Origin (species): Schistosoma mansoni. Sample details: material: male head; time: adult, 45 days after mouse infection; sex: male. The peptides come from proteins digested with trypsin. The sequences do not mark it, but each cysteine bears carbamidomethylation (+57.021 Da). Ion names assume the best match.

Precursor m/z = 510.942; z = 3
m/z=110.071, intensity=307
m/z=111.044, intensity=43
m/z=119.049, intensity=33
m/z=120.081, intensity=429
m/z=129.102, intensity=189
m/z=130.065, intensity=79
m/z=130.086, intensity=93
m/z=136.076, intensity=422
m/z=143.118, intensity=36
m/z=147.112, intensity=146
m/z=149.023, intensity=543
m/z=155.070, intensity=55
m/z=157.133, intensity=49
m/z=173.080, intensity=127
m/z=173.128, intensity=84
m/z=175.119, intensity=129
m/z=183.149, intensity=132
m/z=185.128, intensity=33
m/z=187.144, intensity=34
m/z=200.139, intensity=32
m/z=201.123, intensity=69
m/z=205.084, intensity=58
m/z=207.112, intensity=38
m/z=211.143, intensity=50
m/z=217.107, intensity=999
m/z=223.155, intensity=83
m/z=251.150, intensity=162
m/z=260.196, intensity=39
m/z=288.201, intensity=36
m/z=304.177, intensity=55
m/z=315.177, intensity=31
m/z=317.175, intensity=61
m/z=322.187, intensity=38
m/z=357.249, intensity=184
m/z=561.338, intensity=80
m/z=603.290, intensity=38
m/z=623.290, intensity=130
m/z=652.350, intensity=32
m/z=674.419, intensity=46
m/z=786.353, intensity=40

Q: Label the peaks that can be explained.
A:
- 147.112: y1
- 260.196: y2
- 357.249: y3
- 561.338: y5
- 674.419: y6
- 251.150: b2
- 322.187: b3
- 623.290: b5
- 786.353: b6
- 129.102: y1-H2O
- 130.086: y1-NH3
- 304.177: b3-H2O
- 223.155: a2
- 157.133: int. LA-CO
- 183.149: int. PI-CO
- 185.128: int. LA
- 211.143: int. PI
- 110.071: imm(H)
- 120.081: imm(F)
- 136.076: imm(Y)

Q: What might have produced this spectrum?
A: {"HLAWDYAIGFPIK": "99%"}